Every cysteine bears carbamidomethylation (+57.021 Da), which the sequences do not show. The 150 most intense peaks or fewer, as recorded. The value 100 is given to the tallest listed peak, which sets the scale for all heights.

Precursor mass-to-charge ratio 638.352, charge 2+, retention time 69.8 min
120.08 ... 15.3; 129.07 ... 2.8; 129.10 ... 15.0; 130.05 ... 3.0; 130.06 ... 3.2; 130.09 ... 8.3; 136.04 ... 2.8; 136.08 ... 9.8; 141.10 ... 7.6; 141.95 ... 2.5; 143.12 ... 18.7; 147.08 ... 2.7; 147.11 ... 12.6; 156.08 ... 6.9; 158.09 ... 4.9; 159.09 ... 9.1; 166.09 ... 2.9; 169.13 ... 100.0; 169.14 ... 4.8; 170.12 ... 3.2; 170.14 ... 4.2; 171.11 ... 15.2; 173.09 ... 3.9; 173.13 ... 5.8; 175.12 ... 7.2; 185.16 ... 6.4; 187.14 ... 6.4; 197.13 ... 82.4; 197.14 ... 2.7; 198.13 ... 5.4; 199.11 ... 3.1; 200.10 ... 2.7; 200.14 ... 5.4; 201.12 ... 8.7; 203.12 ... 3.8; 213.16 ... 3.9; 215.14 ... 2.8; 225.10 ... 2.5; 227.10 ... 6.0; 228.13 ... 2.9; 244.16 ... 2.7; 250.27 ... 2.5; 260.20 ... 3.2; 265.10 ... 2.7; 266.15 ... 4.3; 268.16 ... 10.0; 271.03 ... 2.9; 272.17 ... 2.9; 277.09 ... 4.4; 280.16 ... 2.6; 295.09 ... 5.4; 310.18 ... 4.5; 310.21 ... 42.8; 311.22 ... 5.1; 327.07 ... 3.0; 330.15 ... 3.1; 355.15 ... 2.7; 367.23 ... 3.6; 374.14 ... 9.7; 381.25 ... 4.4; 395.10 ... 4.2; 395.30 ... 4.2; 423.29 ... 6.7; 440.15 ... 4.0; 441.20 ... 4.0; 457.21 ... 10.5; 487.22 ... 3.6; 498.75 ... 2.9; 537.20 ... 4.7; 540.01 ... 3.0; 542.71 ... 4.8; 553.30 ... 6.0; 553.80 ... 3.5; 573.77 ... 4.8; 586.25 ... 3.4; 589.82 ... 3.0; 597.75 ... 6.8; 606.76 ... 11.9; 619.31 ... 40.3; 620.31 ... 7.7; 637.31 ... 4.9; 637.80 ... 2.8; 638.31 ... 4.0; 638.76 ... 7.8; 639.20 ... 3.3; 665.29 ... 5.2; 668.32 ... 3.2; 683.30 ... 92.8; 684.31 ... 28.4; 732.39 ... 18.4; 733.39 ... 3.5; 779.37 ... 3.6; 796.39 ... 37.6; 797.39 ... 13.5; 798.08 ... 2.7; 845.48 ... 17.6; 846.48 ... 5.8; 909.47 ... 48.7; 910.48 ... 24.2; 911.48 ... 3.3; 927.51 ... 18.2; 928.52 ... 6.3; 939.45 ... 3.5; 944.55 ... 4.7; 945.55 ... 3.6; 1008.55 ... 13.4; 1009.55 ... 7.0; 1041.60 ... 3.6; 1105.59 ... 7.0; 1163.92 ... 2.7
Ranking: {"VAPVILPEM(ox)YK": "99%"}
PTMs: oxidation on M9
Elemental formula: C60H98N12O16S
Theoretical neutral mass: 1274.6944 Da
Matched intensity: 54%
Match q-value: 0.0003
Protein match: Importin-9 (IPO9, Q96P70)
Species: Homo sapiens
Peptide ends: one end was not made by the enzyme
Order not shown by the fragments: V1-A2
Peaks accounted for:
683.30 y5
909.47 y7
310.21 internal PVI
619.31 y5-CH4SO
796.39 y6
684.31 y5 M+1
910.48 y7 M+1
143.12 a2
732.39 y6-CH4SO
845.48 y7-CH4SO
171.11 b2
129.10 y1-H2O
797.39 y6 M+1
1008.55 y8
147.11 y1
457.21 y3
268.16 b3
136.08 imm Y
374.14 internal PEM(ox)
130.09 y1-NH3
620.31 y5-CH4SO M+1
1009.55 y8 M+1
1105.59 y9
423.29 internal PVIL
553.30 y9(2+)
846.48 y7-CH4SO M+1
665.29 y5-H2O
311.22 internal PVI M+1
537.20 internal PEM(ox)Y
944.55 y8-CH4SO
310.18 y2
381.25 internal APVI
440.15 internal EM(ox)Y
945.55 y8-CH4SO M+1
779.37 y6-NH3
367.23 b4
553.80 y9(2+) M+1
733.39 y6-CH4SO M+1
586.25 y4
911.48 y7 M+2

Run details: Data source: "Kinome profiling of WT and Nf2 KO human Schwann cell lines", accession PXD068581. The sample is from Homo sapiens. Recorded for this sample: strain: hTERT ipn02.3 2lambda Schwann cell line; material: cultured Schwann cells; genotype: NF2 knockout; clone: NF2 knockout clone 3; medium: DMEM with 10% fetal bovine serum; extract: multiplexed kinase inhibitor bead (MIB) enrichment. Proteolytic enzyme: trypsin. Measured on Q Exactive HF (HCD).